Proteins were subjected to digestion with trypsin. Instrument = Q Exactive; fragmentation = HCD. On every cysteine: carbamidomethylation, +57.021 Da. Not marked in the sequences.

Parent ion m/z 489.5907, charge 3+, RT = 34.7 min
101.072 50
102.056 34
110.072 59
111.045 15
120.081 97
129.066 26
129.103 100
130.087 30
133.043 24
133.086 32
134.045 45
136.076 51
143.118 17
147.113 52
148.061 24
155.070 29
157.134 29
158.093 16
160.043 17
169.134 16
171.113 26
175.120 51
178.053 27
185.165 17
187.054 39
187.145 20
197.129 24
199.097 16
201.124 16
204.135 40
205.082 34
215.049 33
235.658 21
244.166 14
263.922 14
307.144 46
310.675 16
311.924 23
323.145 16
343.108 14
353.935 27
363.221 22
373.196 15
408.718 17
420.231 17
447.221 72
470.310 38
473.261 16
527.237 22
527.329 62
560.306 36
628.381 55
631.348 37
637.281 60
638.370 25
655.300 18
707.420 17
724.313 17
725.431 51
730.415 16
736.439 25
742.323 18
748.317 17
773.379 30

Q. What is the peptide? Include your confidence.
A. NAHGFQSPTGPVVR
Confidence in the match: 99%

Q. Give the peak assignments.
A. y1 (175.120) | y4 (470.310) | y4(2+) (235.658) | y5 (527.329) | y6 (628.381) | y7 (725.431) | y7(2+) (363.221) | b3 (323.145) | b5 (527.237) | b6 (655.300) | b7 (742.323) | y7-H2O (707.420) | b6-H2O (637.281) | b7-H2O (724.313) | a2 (158.093) | immonium Q (101.072) | immonium H (110.072) | immonium F (120.081)

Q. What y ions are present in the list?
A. y1, y4, y5, y6 and y7.

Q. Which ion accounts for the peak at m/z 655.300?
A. The ion at m/z 655.300 is b6, corresponding to the first 6 residues (NAHGFQ), charge 1+.

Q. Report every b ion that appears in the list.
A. b3, b5, b6 and b7.